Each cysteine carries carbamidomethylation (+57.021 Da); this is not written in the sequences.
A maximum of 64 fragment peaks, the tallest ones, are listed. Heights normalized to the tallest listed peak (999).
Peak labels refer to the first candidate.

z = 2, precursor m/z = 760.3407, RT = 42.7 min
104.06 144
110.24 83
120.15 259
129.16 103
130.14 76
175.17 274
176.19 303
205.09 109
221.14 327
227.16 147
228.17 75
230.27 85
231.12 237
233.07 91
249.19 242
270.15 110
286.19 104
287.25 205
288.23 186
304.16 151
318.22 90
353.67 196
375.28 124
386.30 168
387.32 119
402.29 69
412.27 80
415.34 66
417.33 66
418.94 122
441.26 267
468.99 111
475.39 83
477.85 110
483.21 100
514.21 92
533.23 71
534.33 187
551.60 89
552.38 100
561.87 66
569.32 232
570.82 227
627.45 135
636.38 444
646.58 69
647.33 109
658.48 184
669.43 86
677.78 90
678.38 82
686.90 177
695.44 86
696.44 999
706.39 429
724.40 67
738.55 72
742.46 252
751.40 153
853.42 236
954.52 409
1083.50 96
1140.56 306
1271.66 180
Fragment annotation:
- y1, 175.17
- y2, 304.16
- y3, 441.26
- y4, 569.32
- y5, 706.39
- y6, 853.42
- y7, 954.52
- y7^2+, 477.85
- y8, 1083.50
- y9, 1140.56
- y9^2+, 570.82
- y10, 1271.66
- y10^2+, 636.38
- y11^2+, 686.90
- b2, 249.19
- y2-18, 286.19
- y2-17, 287.25
- y4-17, 552.38
- y8-18^2+, 533.23
- y9-18^2+, 561.87
- b2-18, 231.12
- a2, 221.14
- parent-18^2+, 751.40
- imm. M, 104.06
- imm. H, 110.24
Top candidate: FTMGETFHQHER
Reliability: 99%
Calculated mass: 1518.6674 Da
Precursor mass error: -0.4 ppm
Share of listed intensity explained: 49%
Cleavages seen: 11 of 11
Measured neutral mass: 1518.667 Da

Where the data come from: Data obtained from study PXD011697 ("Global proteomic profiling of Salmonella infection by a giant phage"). Conditions of this sample: organism: Salmonella enterica serovar Typhimurium; material: cells; medium: M9CA medium with glucose. Protein cleavage by trypsin. Mass spectrometer used: Orbitrap Fusion Lumos. Low-resolution MS/MS; allow 0.5 m/z on fragment masses.